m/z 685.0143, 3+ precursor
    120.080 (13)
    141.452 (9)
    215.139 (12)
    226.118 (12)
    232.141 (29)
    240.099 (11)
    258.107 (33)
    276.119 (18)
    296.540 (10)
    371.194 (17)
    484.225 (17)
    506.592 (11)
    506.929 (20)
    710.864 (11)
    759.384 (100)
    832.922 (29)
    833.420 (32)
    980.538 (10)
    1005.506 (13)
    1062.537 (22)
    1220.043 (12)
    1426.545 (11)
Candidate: SSTLFPQMVGHTIAVHDGR
Estimated probability: 90%
Chemical formula: C89H141N27O27S
Matched intensity: 79%
Bond coverage: 8 of 18
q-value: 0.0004
Organism: Eubacterium maltosivorans
Neutral mass: 2052.021 Da
Order taken from the database: S1-T3, Q7-V9, H11-V15, H16-D17, G18-R19
Fragment annotation:
m/z 120.080: immonium F
m/z 215.139: internal TL
m/z 226.118: internal PQ
m/z 232.141: y(2)
m/z 258.107: b(3)-H2O
m/z 276.119: b(3)
m/z 371.194: b(4)-H2O
m/z 484.225: y(4)
m/z 710.864: y(13)^2
m/z 759.384: y(14)^2
m/z 832.922: y(15)^2
m/z 833.420: y(15)^2+i
m/z 1005.506: y(9)
m/z 1062.537: y(10)

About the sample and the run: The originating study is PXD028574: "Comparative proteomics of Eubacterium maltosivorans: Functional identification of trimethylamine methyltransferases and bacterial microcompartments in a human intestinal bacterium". Source species: Eubacterium maltosivorans. Sample details: material: cells; medium: basal medium with 2.5 g/L peptone and 2.5 g/L yeast extract; treatment: betaine; dose: 20 mM; time: late exponential phase. For digestion, trypsin was used. Instrument used: Orbitrap Exploris 480. Fragmentation used: HCD.